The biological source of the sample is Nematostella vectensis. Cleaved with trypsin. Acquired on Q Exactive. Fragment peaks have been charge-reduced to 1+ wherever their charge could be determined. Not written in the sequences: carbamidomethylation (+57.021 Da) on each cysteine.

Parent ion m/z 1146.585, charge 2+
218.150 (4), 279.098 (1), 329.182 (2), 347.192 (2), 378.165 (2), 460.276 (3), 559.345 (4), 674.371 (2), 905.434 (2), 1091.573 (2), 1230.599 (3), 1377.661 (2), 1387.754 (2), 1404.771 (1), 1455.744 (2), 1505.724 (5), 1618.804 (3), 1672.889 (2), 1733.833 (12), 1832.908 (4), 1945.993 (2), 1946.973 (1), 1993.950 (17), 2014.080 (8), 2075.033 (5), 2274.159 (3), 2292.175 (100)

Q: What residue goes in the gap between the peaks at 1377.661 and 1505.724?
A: The gap equals 128.063 and corresponds to glutamine (Q), which has a residue mass of 128.059.

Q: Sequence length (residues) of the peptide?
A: Length: 19 residues.

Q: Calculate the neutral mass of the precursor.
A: A neutral mass of 2291.155 Da follows from (m/z − 1.00728) × 2.

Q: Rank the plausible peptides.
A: YDVIEERPEVFQIDVLEAK (confidence 90%)

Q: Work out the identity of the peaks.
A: 218.150: y2 | 279.098: b2 | 329.182: y3-18 | 347.192: y3 | 378.165: b3 | 460.276: y4 | 559.345: y5 | 674.371: y6 | 905.434: b7 | 1230.599: b10 | 1377.661: b11 | 1387.754: y12 | 1505.724: b12 | 1618.804: b13 | 1672.889: y14 | 1733.833: b14 | 1832.908: b15 | 1945.993: b16 | 2014.080: y17 | 2075.033: b17 | 2292.175: parent

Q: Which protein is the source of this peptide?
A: Uncharacterized protein (NEMVEDRAFT_v1g233699, A7SXL2), residues 167 to 185.

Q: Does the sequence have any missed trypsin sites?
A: None present.